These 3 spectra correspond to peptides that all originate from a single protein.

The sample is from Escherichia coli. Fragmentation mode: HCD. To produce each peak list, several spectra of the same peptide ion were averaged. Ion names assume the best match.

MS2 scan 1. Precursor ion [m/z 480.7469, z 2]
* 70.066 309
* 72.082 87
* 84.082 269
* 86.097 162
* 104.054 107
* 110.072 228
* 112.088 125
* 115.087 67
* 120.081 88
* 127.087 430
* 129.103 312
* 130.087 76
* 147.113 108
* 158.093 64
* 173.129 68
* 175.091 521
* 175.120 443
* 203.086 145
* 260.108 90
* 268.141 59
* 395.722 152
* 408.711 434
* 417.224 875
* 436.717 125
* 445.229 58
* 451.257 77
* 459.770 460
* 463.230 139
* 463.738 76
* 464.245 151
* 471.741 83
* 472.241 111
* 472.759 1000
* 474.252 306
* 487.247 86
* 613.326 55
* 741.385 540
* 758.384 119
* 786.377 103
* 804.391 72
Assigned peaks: y1 at 175.120, y4 at 474.252, y8^2 at 445.229, b2 at 203.086, b3 at 260.108, b5 at 487.247, b8 at 786.377, y1-NH3 at 158.093, y5-NH3 at 613.326, y7-NH3 at 741.385, y8-NH3^2 at 436.717, a2 at 175.091, a8 at 758.384, precursor-H2O^2 at 471.741, imm. P at 70.066, imm. M at 104.054, imm. R-NH3 at 112.088
Candidate: AMGARPMAR [0.99]

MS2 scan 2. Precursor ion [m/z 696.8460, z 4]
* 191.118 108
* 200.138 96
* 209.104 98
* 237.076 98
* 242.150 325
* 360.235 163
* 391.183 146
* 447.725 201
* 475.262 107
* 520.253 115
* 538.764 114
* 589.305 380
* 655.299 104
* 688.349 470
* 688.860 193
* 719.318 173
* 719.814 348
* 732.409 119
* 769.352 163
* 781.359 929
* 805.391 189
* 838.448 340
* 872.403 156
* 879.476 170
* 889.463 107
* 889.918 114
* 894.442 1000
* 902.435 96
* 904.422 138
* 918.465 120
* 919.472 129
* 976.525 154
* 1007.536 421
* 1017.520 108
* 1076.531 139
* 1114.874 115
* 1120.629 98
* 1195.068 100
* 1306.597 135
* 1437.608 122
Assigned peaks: y3 at 360.235, y4 at 475.262, y5 at 589.305, y7 at 805.391, y8 at 918.465, y10 at 1076.531, y10^2 at 538.764, y12 at 1306.597, y13 at 1437.608, y13^2 at 719.318, b2 at 209.104, b5 at 520.253, b7 at 781.359, b7^2 at 391.183, b8 at 894.442, b8^2 at 447.725, b9 at 1007.536, b10 at 1120.629, internal LQ at 242.150, y8+i at 919.472
Candidate: AHPDVFNILLQVMDN(+0.98)GTLTDNN(+0.98)GRK [0.99]

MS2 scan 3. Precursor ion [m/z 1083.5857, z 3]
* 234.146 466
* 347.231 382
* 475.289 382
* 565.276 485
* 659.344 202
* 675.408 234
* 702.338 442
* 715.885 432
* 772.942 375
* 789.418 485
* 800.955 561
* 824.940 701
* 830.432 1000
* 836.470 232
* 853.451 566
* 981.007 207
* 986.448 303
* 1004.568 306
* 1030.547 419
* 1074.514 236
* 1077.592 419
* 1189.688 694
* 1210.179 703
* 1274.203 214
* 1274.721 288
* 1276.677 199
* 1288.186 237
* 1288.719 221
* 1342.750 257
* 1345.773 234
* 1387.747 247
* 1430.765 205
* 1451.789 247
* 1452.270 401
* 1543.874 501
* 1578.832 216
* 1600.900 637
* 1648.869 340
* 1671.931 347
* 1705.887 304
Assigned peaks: y2 at 234.146, y3 at 347.231, y4 at 475.289, y6 at 675.408, y9 at 1004.568, y11 at 1189.688, y13 at 1345.773, y15 at 1543.874, y16 at 1600.900, y16^2 at 800.955, y17 at 1671.931, y17^2 at 836.470, y24^2 at 1210.179, y26^2 at 1342.750, b6 at 565.276, b7 at 702.338, b8 at 830.432, b13^2 at 659.344, b14 at 1430.765, b14^2 at 715.885, b15^2 at 789.418, b16 at 1648.869, b16^2 at 824.940, b17 at 1705.887, b17^2 at 853.451, b20^2 at 981.007, b21^2 at 1030.547, b28^2 at 1387.747, b29^2 at 1451.789, precursor-H2O^3 at 1077.592, b29^2+i at 1452.270
Candidate: AGLGHEHKPVGSFLFAGPTGVGKTEVTVQLSK [0.99]

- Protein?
  ATP-dependent Clp protease ATP-binding subunit ClpA (clpA, P0ABH9).

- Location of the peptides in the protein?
  AGLGHEHKPVGSFLFAGPTGVGKTEVTVQLSK (479-510), AHPDVFNILLQVMDNGTLTDNNGRK (569-593), AMGARPMAR (698-706).

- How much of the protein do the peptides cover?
  66/758 residues (9%).